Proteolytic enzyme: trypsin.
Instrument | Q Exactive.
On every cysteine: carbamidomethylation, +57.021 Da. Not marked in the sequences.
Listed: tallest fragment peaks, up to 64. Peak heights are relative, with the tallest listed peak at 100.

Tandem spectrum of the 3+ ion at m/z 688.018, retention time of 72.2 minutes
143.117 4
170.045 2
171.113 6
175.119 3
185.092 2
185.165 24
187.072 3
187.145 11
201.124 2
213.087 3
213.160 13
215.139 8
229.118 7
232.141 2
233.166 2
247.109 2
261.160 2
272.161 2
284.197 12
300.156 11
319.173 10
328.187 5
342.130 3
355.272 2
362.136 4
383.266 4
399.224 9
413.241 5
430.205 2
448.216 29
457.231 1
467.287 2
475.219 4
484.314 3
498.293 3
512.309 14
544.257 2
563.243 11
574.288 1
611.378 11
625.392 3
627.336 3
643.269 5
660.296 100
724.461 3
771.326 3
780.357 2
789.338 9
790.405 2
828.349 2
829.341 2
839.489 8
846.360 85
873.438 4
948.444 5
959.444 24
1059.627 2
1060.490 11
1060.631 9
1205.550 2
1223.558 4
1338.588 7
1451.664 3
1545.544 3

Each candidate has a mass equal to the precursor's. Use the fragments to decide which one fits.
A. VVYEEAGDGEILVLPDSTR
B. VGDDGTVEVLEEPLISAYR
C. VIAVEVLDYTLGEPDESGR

The answer is C.

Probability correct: 99%
Assigned peaks:
660.30,y6
846.36,y8
448.22,y4
959.44,y9
185.17,a2
512.31,b5
213.16,b2
284.20,b3
563.24,y5
1060.49,y10
611.38,b6
300.16,int(AVE)
187.15,int(TL-CO)
319.17,y3
399.22,int(AVEV)
789.34,y7
839.49,b8
215.14,int(TL)
1338.59,y12
229.12,int(VE)
171.11,int(AV)
328.19,int(VEV)
643.27,y6-NH3
413.24,int(IAVE)
383.27,b4
143.12,int(AV-CO)
1223.56,y11
213.09,int(PD)
484.31,a5
175.12,y1
1451.66,y13
724.46,b7
187.07,int(GE)
342.13,int(EPD)
771.33,y7-H2O
201.12,int(VE-CO)
355.27,a4
828.35,y8-H2O
430.21,y4-H2O
829.34,y8-NH3
1205.55,y11-H2O
185.09,int(PD-CO)
272.16,int(TLG)
232.14,y2
457.23,int(EVLD)